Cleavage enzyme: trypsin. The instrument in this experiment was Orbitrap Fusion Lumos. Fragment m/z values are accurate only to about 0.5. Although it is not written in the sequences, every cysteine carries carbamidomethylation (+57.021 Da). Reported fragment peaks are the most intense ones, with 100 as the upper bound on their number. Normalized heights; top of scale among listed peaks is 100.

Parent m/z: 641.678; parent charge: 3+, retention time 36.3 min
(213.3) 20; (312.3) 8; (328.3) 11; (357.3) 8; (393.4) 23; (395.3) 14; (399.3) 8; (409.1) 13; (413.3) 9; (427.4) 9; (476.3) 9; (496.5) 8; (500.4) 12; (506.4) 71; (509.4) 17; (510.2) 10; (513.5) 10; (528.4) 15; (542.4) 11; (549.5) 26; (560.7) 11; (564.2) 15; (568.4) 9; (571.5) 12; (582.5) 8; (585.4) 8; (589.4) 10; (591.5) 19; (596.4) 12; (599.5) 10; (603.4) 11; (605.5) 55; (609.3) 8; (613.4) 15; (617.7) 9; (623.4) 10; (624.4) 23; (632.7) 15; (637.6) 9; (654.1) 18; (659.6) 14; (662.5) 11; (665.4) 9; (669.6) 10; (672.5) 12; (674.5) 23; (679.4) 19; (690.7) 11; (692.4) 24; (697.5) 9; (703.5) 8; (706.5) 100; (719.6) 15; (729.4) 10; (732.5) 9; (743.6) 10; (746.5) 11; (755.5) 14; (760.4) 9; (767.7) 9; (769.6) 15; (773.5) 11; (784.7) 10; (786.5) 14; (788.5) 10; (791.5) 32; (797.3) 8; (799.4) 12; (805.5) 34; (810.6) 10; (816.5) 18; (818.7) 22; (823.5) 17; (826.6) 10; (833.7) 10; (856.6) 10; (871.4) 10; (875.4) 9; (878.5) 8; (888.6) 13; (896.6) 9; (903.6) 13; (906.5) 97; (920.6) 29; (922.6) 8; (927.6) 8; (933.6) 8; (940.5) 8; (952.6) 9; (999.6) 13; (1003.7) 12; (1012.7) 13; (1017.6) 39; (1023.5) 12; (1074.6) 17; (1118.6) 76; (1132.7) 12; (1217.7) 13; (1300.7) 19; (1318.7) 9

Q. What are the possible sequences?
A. KLYADTVDPDVTVLFAR
Estimated probability: 99%

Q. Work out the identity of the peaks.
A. y3 (393.4), b4 (476.3), y4 (506.4), y9 2+ (509.4), b5 (591.5), y5 (605.5), b11 2+ (609.3), b6-H2O (674.5), b6 (692.4), y6 (706.5), b7-H2O (773.5), b7 (791.5), y7 (805.5), b8 (906.5), y8 (920.6), y9 (1017.6), b10 (1118.6), y10 (1132.7), b11 (1217.7), b12-H2O (1300.7), b12 (1318.7)

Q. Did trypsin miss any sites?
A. 1 (after K1).

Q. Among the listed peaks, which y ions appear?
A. y3, y4, y5, y6, y7, y8, y9 and y10.